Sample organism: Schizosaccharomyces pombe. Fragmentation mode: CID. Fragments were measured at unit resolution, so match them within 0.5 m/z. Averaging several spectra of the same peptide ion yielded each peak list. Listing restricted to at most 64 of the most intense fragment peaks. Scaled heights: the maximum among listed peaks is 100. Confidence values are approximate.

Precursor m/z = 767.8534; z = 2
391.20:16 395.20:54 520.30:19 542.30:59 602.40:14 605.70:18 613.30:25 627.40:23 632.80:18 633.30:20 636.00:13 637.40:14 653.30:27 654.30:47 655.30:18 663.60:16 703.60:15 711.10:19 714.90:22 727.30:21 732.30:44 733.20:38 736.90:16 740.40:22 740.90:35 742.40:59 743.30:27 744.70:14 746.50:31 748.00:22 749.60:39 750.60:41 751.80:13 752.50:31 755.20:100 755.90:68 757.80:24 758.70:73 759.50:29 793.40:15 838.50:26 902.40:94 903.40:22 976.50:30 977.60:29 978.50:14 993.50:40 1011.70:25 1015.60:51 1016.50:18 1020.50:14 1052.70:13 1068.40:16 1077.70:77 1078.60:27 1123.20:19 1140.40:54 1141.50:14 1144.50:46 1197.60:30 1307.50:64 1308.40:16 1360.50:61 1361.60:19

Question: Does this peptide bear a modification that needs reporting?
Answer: Yes. On the peptide: carbamidomethylation on C6.

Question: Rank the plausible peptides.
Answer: NIYEIC[+57.0215]EAFGYR (very strong, 99%)

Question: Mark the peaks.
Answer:
902.40: y7
758.70: p-H2O++
1307.50: y10
1360.50: b11
542.30: y4
742.40: y6
1140.40: b9
395.20: y3
1015.60: y8
654.30: y10++
1144.50: y9
993.50: b8
976.50: b8-NH3
1197.60: b10
743.30: y6 isotope
613.30: y5
903.40: y7 isotope
633.30: b5
520.30: b4
711.10: y11++
1361.60: b11 isotope
1016.50: y8 isotope
1308.40: y10 isotope
391.20: b3
793.40: b6
1141.50: b9 isotope

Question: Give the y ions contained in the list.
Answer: y3, y4, y5, y6, y7, y8, y9, y10 and y11.

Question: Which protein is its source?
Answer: Probable lipase C16A3.12c (SPBC16A3.12c, P78898), residues 74 to 85.

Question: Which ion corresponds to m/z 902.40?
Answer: The signal at m/z 902.40 corresponds to y7, namely the last 7 residues (CEAFGYR), charge 1+.

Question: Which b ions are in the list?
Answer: b3, b4, b5, b6, b8, b9, b10 and b11.